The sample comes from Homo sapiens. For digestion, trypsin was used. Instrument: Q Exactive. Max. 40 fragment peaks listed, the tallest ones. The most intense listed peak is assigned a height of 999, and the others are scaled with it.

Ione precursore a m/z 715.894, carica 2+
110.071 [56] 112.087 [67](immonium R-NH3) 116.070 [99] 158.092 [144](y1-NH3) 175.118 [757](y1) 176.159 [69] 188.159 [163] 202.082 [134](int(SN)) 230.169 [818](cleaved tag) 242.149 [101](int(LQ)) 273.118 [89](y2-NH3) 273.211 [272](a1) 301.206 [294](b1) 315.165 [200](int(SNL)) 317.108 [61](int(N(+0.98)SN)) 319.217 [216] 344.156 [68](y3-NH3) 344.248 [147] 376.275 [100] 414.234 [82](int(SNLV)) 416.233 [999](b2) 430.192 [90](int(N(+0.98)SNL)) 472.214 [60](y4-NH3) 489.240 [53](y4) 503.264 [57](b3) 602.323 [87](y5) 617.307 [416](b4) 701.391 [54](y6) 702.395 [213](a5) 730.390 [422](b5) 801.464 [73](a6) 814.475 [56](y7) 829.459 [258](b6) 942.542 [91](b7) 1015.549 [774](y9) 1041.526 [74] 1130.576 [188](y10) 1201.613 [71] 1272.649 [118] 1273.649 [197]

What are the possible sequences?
{"(+229.16)-AN(+0.98)SNLVLQADR": "almost certain, 99%"}

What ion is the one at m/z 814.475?
The peak at m/z 814.475 belongs to y7, i.e. the last 7 residues (LVLQADR), charge 1+.

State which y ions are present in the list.
y1, y4, y5, y6, y7, y9 and y10.

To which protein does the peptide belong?
U5 small nuclear ribonucleoprotein 200 kDa helicase (SNRNP200, O75643), residues 15 to 25.